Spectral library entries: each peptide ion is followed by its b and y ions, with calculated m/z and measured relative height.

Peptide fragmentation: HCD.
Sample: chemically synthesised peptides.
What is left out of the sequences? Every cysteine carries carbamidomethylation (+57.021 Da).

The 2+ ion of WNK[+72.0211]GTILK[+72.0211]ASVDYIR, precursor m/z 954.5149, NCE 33
175.119 100 y1
288.203 17 y2
301.130 19 b2
451.266 46 y3
501.246 23 b3
566.293 16 y4
752.394 36 y6
823.431 82 y7
1023.547 64 y8
1136.631 93 y9
1249.715 43 y10
1350.763 27 y11
1407.784 88 y12
1607.900 26 y13

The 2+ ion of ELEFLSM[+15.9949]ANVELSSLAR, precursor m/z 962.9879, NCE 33
175.119 42 y1
243.134 73 b2
246.156 20 y2
359.240 7 y3
372.177 74 b3
446.272 19 y4
519.245 22 b4
533.304 45 y5
632.329 11 b5
646.388 49 y6
775.431 82 y7
874.499 39 y8
988.542 86 y9
1059.579 100 y10
1206.615 28 y11
1293.647 96 y12
1406.731 33 y13
1553.799 11 y14

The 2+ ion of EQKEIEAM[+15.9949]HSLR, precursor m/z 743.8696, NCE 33
175.119 100 y1
258.108 6 b2
288.203 6 y2
386.203 5 b3
628.330 7 b5
828.410 9 b7
975.445 8 b8

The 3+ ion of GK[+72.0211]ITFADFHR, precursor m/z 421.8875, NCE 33
156.593 8 y2(2+)
175.119 61 y1
230.127 10 y3(2+)
258.145 64 b2
287.640 5 y4(2+)
312.178 31 y2
323.159 11 y5(2+)
371.229 8 b3
396.693 12 y6(2+)
447.217 5 y7(2+)
459.246 76 y3
472.277 4 b4
574.273 61 y4
645.310 100 y5
792.379 68 y6
893.426 45 y7

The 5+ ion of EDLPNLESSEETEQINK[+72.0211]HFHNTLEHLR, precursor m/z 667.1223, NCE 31
175.119 54 y1
245.077 70 b2
288.203 11 y2
358.161 21 b3
425.262 20 y3
441.743 17 y7(2+)
455.214 22 b4
554.305 17 y4
569.257 53 b5
652.336 28 y10(2+)
682.341 81 b6
697.024 69 y16(3+)
740.038 34 y17(3+)
752.394 25 y11(2+)
768.436 5 y6
809.416 100 y12(2+)
811.383 9 b7
812.063 48 y19(3+)
817.375 4 b20(3+)
841.074 21 y20(3+)
865.958 47 y13(2+)
882.479 17 y7
929.987 78 y14(2+)
994.508 34 y15(2+)
1019.538 62 y8
1045.032 67 y16(2+)
1166.607 17 y9

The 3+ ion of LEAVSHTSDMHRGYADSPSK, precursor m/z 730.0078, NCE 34
147.113 23 y1
234.145 18 y2
243.134 91 b2
314.171 100 b3
331.198 37 y3
418.230 68 y4
604.294 11 y6
624.793 31 y11(2+)
637.330 9 b6
725.823 17 y13(2+)
767.357 11 y7
776.346 40 y14(2+)
824.378 10 y8
844.876 48 y15(2+)
885.897 22 b16(2+)
888.392 87 y16(2+)
929.413 22 b17(2+)
937.926 20 y17(2+)
940.437 10 b9
973.445 33 y18(2+)
1037.966 10 y19(2+)
1551.686 14 y14

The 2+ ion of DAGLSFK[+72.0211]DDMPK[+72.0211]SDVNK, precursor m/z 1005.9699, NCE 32
147.113 12 y1
187.071 11 b2
244.093 63 b3
261.156 25 y2
357.177 17 b4
360.224 11 y3
444.209 18 b5
475.251 19 y4
495.750 1 y8(2+)
562.283 33 y5
591.277 11 b6
710.835 3 y11(2+)
762.399 3 y6
784.369 5 y12(2+)
791.393 20 b7
827.885 5 y13(2+)
859.452 100 y7
875.896 1 b15(2+)
990.492 16 y8
1021.447 8 b9
1105.519 22 y9
1152.488 3 b10
1220.546 49 y10
1249.541 1 b11
1420.662 19 y11
1449.657 2 b12
1536.689 1 b13
1567.731 14 y12
1654.763 16 y13
1824.868 3 y15

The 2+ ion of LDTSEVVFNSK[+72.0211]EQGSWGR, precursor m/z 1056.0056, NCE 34
175.119 43 y1
229.118 28 b2
232.140 20 y2
330.166 25 b3
562.273 22 y5
645.309 19 b6
690.332 19 y6
819.374 16 y7
1106.522 35 y9
1220.565 71 y10
1367.634 100 y11
1466.702 72 y12
1565.771 17 y13

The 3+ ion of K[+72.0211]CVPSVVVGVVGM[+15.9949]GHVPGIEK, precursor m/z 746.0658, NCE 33
147.113 28 y1
276.155 12 y2
446.261 4 y4
499.771 7 b9(2+)
520.763 6 y10(2+)
543.314 100 y5
570.298 5 y11(2+)
642.382 10 y6
648.342 13 y13(2+)
697.877 7 y14(2+)
747.411 7 y15(2+)
836.462 12 y8
840.461 5 y17(2+)
888.987 22 y18(2+)
938.522 8 y19(2+)
981.021 3 b19(2+)
983.498 8 y9
1040.519 34 y10
1139.588 26 y11
1238.656 6 y12
1295.678 36 y13
1394.746 18 y14
1493.814 8 y15

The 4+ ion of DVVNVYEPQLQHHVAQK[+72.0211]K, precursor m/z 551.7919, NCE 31
147.113 15 y1
215.103 80 b2
314.171 8 b3
347.229 6 y2
391.730 1 y6(2+)
428.214 11 b4
460.259 8 y7(2+)
462.593 13 y11(3+)
475.287 4 y3
524.288 5 y8(2+)
527.282 10 b5
546.325 3 y4
559.962 2 y13(3+)
580.830 10 y9(2+)
592.985 1 y14(3+)
630.999 2 y15(3+)
644.860 3 y10(2+)
664.022 2 y16(3+)
693.386 100 y11(2+)
757.907 14 y12(2+)
782.452 8 y6
819.388 1 b7
839.439 50 y13(2+)
888.973 10 y14(2+)
916.441 1 b8
919.511 8 y7
929.466 1 b16(2+)
945.995 5 y15(2+)
1047.569 2 y8
1160.653 1 y9
1385.765 5 y11
1677.871 1 y13